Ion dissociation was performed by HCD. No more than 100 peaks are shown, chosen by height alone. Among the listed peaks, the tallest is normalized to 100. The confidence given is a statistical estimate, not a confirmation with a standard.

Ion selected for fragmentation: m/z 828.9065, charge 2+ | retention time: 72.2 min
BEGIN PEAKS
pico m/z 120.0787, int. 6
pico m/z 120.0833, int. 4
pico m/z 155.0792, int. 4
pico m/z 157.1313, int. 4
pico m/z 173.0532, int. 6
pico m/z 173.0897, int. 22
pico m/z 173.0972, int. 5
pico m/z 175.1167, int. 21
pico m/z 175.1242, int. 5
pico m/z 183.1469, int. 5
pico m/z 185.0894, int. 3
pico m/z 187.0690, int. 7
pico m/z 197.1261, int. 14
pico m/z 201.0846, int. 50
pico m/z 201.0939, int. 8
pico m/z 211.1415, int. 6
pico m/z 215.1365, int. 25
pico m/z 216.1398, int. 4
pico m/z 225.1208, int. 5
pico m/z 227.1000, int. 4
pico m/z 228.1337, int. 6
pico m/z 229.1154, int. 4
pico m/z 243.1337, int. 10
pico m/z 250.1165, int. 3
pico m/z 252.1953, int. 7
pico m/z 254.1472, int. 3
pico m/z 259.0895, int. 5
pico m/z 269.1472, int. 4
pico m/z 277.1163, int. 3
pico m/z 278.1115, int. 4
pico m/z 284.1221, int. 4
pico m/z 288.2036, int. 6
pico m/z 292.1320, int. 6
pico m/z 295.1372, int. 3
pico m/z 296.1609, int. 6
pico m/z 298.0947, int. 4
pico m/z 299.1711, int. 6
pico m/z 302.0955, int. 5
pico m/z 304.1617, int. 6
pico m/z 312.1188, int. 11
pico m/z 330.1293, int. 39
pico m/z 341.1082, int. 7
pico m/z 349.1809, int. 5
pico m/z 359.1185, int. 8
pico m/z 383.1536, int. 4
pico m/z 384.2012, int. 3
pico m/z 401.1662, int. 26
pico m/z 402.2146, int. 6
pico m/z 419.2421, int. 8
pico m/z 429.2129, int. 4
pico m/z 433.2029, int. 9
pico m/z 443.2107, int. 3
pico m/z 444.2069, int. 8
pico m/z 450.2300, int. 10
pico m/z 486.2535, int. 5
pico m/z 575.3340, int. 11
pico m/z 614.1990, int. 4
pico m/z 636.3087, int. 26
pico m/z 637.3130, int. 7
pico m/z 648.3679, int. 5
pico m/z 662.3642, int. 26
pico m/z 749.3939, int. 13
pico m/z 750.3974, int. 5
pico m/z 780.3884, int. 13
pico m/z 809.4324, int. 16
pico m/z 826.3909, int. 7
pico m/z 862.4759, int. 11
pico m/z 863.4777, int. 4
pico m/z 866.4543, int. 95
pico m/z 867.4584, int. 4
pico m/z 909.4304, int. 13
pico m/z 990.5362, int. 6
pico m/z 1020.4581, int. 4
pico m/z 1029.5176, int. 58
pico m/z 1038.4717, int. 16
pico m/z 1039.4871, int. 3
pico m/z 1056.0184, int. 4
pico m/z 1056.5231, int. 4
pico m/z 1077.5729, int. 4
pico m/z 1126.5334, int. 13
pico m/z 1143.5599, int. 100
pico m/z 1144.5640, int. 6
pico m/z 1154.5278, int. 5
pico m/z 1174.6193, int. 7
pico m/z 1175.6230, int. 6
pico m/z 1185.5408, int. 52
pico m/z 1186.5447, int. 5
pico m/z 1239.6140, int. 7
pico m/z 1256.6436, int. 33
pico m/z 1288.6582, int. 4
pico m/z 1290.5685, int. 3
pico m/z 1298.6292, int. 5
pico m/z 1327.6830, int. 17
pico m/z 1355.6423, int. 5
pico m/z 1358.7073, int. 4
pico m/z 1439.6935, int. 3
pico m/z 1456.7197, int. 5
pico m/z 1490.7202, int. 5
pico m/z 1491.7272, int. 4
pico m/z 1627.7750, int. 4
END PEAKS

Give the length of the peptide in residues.
It has 15 residues.

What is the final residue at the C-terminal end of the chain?
Arginine, symbol R.

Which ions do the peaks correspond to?
* 175.12 = y1
* 288.20 = y2
* 419.24 = y3
* 575.33 = y5
* 662.36 = y6
* 809.43 = y7
* 866.45 = y8
* 1029.52 = y9
* 1143.56 = y10
* 1256.64 = y11
* 1327.68 = y12
* 1456.72 = y13
* 201.08 = b2
* 330.13 = b3
* 401.17 = b4
* 402.21 = y3-NH3
* 1126.53 = y10-NH3
* 1239.61 = y11-NH3
* 1439.69 = y13-NH3
* 312.12 = b3-H2O
* 383.15 = b4-H2O
* 173.09 = a2
* 228.13 = internal LN
* 250.12 = internal NY-CO
* 278.11 = internal NY
* 299.17 = internal ALN
* 443.21 = internal EEAL
* 120.08 = Imm-F
* 867.46 = y8 13C
* 1144.56 = y10 13C

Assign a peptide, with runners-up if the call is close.
1) AEEALNYGFSGVMLR [0.99]
Further peaks fit a co-eluting peptide: ELEPLLC(cam)HSDNPSQLIWTSSR [z=3] - b2 243.13, y3 349.18, y4 450.23, y5 636.31, y6 749.39, y7 862.48, y8 990.54, y9 1077.57, y10 1174.62, y11 1288.66, y13 1490.72, y14 1627.78